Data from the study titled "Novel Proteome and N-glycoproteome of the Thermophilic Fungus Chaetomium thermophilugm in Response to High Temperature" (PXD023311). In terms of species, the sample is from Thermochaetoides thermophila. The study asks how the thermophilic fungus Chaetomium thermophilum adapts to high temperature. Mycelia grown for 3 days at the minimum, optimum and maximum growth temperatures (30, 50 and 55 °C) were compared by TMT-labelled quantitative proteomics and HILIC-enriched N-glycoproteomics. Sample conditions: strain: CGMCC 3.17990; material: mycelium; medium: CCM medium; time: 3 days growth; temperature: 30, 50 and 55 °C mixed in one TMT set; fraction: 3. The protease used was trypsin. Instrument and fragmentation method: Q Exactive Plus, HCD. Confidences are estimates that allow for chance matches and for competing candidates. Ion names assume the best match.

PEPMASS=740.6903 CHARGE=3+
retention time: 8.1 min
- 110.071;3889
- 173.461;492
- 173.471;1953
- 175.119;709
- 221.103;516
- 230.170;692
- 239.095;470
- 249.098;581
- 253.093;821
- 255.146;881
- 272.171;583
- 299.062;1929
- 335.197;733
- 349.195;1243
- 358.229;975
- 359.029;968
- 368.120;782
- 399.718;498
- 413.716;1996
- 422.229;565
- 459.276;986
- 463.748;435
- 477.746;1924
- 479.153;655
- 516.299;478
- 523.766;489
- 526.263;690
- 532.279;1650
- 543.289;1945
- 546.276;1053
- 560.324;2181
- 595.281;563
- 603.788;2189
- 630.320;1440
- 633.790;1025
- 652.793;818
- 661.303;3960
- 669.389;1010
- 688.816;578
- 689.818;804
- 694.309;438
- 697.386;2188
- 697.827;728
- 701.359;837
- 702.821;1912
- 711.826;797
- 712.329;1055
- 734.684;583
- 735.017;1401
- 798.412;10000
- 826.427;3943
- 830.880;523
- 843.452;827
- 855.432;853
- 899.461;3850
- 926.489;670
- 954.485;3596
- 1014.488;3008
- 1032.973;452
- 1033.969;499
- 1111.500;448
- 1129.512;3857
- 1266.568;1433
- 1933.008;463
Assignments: 175.119 = y(1); 272.171 = y(2); 543.289 = y(5); 630.320 = y(6); 701.359 = y(7); 798.412 = y(8); 899.461 = y(9); 1014.488 = y(10); 1129.512 = y(11); 1266.568 = y(12); 633.790 = y(12)^2; 358.229 = b(1); 459.276 = b(2); 560.324 = b(3); 697.386 = b(4); 349.195 = b(4)^2; 826.427 = b(5); 413.716 = b(5)^2; 954.485 = b(6); 477.746 = b(6)^2; 546.276 = b(7)^2; 603.788 = b(8)^2; 661.303 = b(9)^2; 711.826 = b(10)^2; 255.146 = y(2)-NH3; 526.263 = y(5)-NH3; 1111.500 = y(11)-H2O; 688.816 = y(13)-H2O^2; 595.281 = b(8)-NH3^2; 652.793 = b(9)-NH3^2; 702.821 = b(10)-H2O^2; 669.389 = a(4); 926.489 = a(6); 734.684 = p-H2O^3; 735.017 = p-NH3^3; 253.093 = int HD; 368.120 = int HDD; 110.071 = immonium H; 230.170 = tag ion; 712.329 = b(10)^2 isotope
Sequence: (tmt)-QTTHEQHDDTPASPSSPR
Estimated confidence: almost certain, 99%
Mods: a TMT 6/10/11-plex tag on the N-terminus
Mass error: +3.8 ppm
Cleavages seen: 15 of 17
Protein match: Putative ATP-binding cassette (ABC) transporter protein (CTHT_0046530, G0S9N5)
Taxon: Chaetomium thermophilum